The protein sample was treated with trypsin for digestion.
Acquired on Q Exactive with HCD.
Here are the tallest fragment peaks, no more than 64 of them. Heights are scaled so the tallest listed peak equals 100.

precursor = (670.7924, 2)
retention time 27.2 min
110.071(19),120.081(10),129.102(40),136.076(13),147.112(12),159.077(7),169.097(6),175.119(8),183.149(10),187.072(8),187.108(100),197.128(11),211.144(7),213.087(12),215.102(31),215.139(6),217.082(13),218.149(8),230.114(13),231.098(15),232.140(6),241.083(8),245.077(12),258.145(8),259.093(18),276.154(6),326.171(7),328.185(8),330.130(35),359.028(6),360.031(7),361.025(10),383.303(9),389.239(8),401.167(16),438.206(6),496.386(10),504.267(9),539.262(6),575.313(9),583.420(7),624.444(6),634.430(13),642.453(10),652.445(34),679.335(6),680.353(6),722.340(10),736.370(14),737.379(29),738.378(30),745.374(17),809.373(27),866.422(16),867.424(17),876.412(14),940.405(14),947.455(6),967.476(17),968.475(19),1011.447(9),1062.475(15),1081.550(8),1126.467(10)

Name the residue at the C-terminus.
Residue: lysine (K).

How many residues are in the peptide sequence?
It contains 12 residues.

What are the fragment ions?
| m/z | ion |
|---|---|
| 187.108 | a(2) |
| 129.102 | y(1)-H2O |
| 330.130 | b(3) |
| 215.102 | b(2) |
| 809.373 | y(7) |
| 745.374 | y(7)-CH4SO |
| 401.167 | b(4) |
| 1062.475 | y(10)-CH4SO |
| 940.405 | y(8) |
| 876.412 | y(8)-CH4SO |
| 147.112 | y(1) |
| 722.340 | y(6) |
| 1126.467 | y(10) |
| 575.313 | y(5) |
| 1011.447 | y(9) |
| 504.267 | y(4) |
| 258.145 | y(2)-H2O |
| 389.239 | y(3) |
| 947.455 | y(9)-CH4SO |
| 276.154 | y(2) |

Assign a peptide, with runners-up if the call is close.
1. DVDAMSM(ox)ADIEK [0.99]

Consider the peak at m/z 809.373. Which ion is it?
m/z 809.373, ion y(7), the last 7 residues (SMADIEK), charge 1+.

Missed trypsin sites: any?
No missed sites.

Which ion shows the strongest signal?
m/z 187.108 corresponds to a(2), i.e. the first 2 residues (DV), charge 1+, minus CO.

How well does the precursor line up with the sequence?
Computed m/z 670.7891, giving +5.0 ppm error.